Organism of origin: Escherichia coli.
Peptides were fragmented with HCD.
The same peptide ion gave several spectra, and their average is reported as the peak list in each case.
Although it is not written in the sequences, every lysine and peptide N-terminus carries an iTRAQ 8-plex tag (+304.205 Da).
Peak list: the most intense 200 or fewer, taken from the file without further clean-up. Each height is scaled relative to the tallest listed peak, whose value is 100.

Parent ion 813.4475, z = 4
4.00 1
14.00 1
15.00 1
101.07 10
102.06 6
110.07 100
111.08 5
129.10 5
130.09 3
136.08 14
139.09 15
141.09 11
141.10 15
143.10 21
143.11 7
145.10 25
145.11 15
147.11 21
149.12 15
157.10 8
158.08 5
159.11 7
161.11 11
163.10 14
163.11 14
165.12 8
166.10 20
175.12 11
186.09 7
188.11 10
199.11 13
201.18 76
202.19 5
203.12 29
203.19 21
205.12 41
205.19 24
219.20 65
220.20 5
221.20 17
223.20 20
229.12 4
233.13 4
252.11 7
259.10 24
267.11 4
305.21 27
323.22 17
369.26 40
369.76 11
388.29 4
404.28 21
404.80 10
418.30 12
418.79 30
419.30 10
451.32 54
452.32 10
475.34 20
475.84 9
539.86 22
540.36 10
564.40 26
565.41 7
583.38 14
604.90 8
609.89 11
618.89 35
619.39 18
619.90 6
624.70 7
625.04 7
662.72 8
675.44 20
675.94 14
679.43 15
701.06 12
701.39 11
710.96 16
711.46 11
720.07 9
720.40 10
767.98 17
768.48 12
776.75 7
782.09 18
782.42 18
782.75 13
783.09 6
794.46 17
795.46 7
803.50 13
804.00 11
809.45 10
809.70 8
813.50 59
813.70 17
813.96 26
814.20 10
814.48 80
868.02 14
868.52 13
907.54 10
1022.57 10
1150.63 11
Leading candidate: KVLESAIANAEHNDGADIDDLK
Assignment confidence: 0.99
PTMs: only the fixed ones; Intensity explained: 47%; Bond coverage: 21 of 21; Species: Escherichia coli; Order not fixed by the main ion series: none
Peak identities: 102.06 is immonium E, 110.07 is immonium H, 111.08 is immonium H M+1, 186.09 is internal AN, 229.12 is internal DI, 252.11 is internal HN, 267.11 is internal EH, 305.21 is whole tag, 369.26 is b_1++, 369.76 is b_1++ M+1, 418.79 is b_2++, 419.30 is b_2++ M+1, 451.32 is y_1+, 452.32 is y_1+ M+1, 475.34 is b_3++, 475.84 is b_3++ M+1, 539.86 is b_4++, 540.36 is b_4++ M+1, 564.40 is y_2+, 565.41 is y_2+ M+1, 583.38 is b_5++, 609.89 is b_6-H2O++, 618.89 is b_6++, 619.39 is b_6++ M+1, 619.90 is b_6++ M+2, 624.70 is b_12+++, 625.04 is b_12+++ M+1, 662.72 is b_13+++, 675.44 is b_7++, 675.94 is b_7++ M+1, 679.43 is y_3+, 701.06 is b_14+++, 701.39 is b_14+++ M+1, 710.96 is b_8++, 711.46 is b_8++ M+1, 720.07 is b_15+++, 720.40 is b_15+++ M+1, 767.98 is b_9++, 768.48 is b_9++ M+1, 782.09 is b_17+++, 782.42 is b_17+++ M+1, 782.75 is b_17+++ M+2, 783.09 is b_17+++ M+3, 794.46 is y_4+, 795.46 is y_4+ M+1, 803.50 is b_10++, 804.00 is b_10++ M+1, 868.02 is b_11++, 868.52 is b_11++ M+1, 907.54 is y_5+, 1022.57 is y_6+, 1150.63 is y_8+